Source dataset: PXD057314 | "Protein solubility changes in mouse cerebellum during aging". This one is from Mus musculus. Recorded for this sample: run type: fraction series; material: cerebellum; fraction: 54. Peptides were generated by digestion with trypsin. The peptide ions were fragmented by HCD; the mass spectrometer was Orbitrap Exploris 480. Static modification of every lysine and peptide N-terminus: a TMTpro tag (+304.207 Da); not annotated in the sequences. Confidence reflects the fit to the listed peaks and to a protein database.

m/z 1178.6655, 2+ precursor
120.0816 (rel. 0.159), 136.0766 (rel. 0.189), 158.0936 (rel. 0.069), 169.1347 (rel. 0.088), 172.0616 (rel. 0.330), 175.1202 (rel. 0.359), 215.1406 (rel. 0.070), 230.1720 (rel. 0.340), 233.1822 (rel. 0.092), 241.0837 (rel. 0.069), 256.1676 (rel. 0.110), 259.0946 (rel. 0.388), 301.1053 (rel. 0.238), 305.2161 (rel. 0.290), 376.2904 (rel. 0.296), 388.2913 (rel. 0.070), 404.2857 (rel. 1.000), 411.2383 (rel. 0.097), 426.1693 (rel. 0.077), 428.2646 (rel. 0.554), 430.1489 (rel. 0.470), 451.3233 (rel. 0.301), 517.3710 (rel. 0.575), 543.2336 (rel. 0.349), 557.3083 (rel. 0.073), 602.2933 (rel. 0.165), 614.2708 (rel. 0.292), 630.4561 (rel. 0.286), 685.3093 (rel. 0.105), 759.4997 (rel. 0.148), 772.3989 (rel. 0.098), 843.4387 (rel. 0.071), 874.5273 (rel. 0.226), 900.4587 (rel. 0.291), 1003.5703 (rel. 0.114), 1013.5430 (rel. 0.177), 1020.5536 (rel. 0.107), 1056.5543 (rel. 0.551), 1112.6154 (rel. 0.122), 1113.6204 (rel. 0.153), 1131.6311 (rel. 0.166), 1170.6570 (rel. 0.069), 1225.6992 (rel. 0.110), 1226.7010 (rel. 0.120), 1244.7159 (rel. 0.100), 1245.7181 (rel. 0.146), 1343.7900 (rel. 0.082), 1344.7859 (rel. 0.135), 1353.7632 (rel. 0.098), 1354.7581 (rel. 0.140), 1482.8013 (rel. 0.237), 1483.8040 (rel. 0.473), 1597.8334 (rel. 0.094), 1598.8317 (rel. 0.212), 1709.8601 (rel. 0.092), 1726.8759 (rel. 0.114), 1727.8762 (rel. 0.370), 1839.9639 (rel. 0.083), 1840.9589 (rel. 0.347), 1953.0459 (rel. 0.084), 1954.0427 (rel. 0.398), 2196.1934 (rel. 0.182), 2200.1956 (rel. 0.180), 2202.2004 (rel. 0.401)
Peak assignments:
m/z 158.0936: y1-NH3
m/z 175.1202: y1
m/z 305.2161: whole tag
m/z 376.2904: a1
m/z 404.2857: b1
m/z 411.2383: y4-NH3
m/z 428.2646: y4
m/z 517.3710: b2
m/z 557.3083: y5
m/z 630.4561: b3
m/z 759.4997: b4
m/z 772.3989: y7
m/z 843.4387: y8
m/z 874.5273: b5
m/z 900.4587: y9
m/z 1003.5703: b6
m/z 1013.5430: y10
m/z 1112.6154: y11
m/z 1113.6204: b7-H2O
m/z 1131.6311: b7
m/z 1225.6992: y12
m/z 1226.7010: b8-H2O
m/z 1244.7159: b8
m/z 1245.7181: b8 isotope
m/z 1343.7900: b9
m/z 1353.7632: y13
m/z 1354.7581: y13 isotope
m/z 1482.8013: y14
m/z 1597.8334: y15
m/z 1709.8601: y16-NH3
m/z 1726.8759: y16
m/z 1839.9639: y17
m/z 1953.0459: y18
Call: VIIEDEQLVLGASQEPVGR
Chance of being right: 99%
Mods: only the fixed ones; Theoretical neutral mass: 2355.2970 Da; Precursor error: +8.2 ppm; Explained intensity: 48%; Backbone bonds with an ion: 15 of 18; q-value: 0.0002; Source protein: Twinfilin-2 (Twf2, Q9Z0P5); Protein positions: 30-48; Order not fixed by the main ion series: S13-Q14, P16-G18